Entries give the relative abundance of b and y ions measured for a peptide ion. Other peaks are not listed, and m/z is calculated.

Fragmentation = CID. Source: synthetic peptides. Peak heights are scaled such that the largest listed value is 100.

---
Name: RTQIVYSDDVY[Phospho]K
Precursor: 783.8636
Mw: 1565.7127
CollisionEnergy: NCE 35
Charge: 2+
mzs: [258.16,386.21,390.14,482.25,485.18,489.21,499.30,534.72,539.76,589.30,591.26,598.37,604.24,655.29,705.81,710.81,719.26,761.43,806.30,848.46,963.49,969.36,1068.43,1078.52,1177.58,1181.51,1410.62,1420.61]
intensities: [4,6,62,2,1,44,16,3,4,4,2,57,54,3,3,7,31,62,25,13,70,37,19,100,69,7,3,23]
annotation: ["b(2)","b(3)","y(2)","b(8)^2","y(7)^2","y(3)","b(4)","y(8)^2","b(9)^2","b(10)^2","y(9)^2","b(5)","y(4)","y(10)^2","y(11)^2","b(11)^2","y(5)","b(6)","y(6)","b(7)","b(8)","y(7)","y(8)","b(9)","b(10)","y(9)","y(11)","b(11)"]

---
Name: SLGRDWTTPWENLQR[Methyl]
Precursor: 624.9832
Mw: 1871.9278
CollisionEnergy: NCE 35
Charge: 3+
mzs: [189.13,201.12,317.19,414.25,430.28,459.23,478.75,507.75,529.27,544.32,579.80,600.79,665.31,673.36,715.35,722.34,778.88,816.40,836.91,842.91,859.44,917.45,956.49,1057.54]
intensities: [1,1,4,1,3,7,100,3,13,9,3,7,6,10,2,2,6,6,9,3,5,37,19,1]
annotation: ["y(1)","b(2)","y(2)","b(4)","y(3)","b(8)^2","y(7)^2","b(9)^2","b(5)","y(4)","y(9)^2","b(10)^2","b(11)^2","y(5)","b(6)","b(12)^2","b(13)^2","b(7)","y(13)^2","b(14)^2","y(6)","b(8)","y(7)","y(8)"]

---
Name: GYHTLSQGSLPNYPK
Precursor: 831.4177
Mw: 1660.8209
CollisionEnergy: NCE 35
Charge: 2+
mzs: [244.17,358.15,407.23,459.20,521.27,572.28,602.32,618.32,628.31,652.85,659.31,709.84,721.38,731.41,758.36,787.37,802.91,818.44,844.39,875.46,931.43,1003.52,1044.51,1090.55,1141.56,1203.64,1255.61,1304.68,1418.67,1515.72]
intensities: [6,9,5,12,2,22,3,100,2,2,17,3,52,40,4,27,2,14,6,40,13,17,65,77,2,30,8,35,37,2]
annotation: ["y(2)","b(3)","y(3)","b(4)","y(4)","b(5)","y(11)^2","y(5)","b(12)^2","y(12)^2","b(6)","b(13)^2","y(13)^2","y(6)","b(14)^2","b(7)","y(14)^2","y(7)","b(8)","y(8)","b(9)","y(9)","b(10)","y(10)","b(11)","y(11)","b(12)","y(12)","b(13)","b(14)"]

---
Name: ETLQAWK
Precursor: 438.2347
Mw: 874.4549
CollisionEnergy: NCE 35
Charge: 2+
mzs: [147.11,231.10,323.19,333.19,344.18,373.71,404.23,472.24,532.29,645.37,729.36]
intensities: [28,2,9,35,1,2,100,1,22,7,2]
annotation: ["y(1)","b(2)","y(5)^2","y(2)","b(3)","y(6)^2","y(3)","b(4)","y(4)","y(5)","b(6)"]

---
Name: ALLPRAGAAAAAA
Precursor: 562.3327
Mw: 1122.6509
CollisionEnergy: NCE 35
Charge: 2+
mzs: [185.13,232.13,298.21,413.73,446.77,470.27,482.29,517.81,526.81,551.37,750.46,821.50,826.45,892.54,939.54,963.57]
intensities: [2,2,3,8,7,7,49,100,1,1,2,3,16,6,1,10]
annotation: ["b(2)","y(3)","b(3)","y(10)^2","b(10)^2","y(11)^2","b(11)^2","b(12)^2","y(12)^2","b(5)","b(8)","b(9)","y(10)","b(10)","y(11)","b(11)"]

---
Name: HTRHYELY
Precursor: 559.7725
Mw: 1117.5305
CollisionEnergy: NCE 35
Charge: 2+
mzs: [182.08,295.17,362.67,395.21,412.69,424.21,469.24,532.27,824.38,937.46]
intensities: [10,6,2,4,50,5,100,32,5,6]
annotation: ["y(1)","y(2)","y(5)^2","b(3)","b(6)^2","y(3)","b(7)^2","b(4)","b(6)","b(7)"]

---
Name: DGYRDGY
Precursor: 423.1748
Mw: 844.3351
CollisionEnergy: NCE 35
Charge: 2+
mzs: [173.06,182.08,239.10,304.13,332.64,336.12,337.15,354.13,365.66,492.22,510.23,607.25,664.27,673.29,730.32]
intensities: [29,90,29,2,62,34,19,22,38,43,100,26,81,76,5]
annotation: ["b(2)","y(1)","y(2)","b(5)^2","b(6)^2","b(3)","y(5)^2","y(3)","y(6)^2","b(4)","y(4)","b(5)","b(6)","y(5)","y(6)"]

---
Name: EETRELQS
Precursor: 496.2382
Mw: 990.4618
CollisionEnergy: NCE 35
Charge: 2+
mzs: [234.11,259.09,347.19,367.20,379.69,431.72,443.72,476.24,516.24,632.34,645.28,733.38,758.37,862.43,886.43]
intensities: [19,3,7,1,10,16,100,4,2,3,1,5,13,3,3]
annotation: ["y(2)","b(2)","y(3)","y(6)^2","b(6)^2","y(7)^2","b(7)^2","y(4)","b(4)","y(5)","b(5)","y(6)","b(6)","y(7)","b(7)"]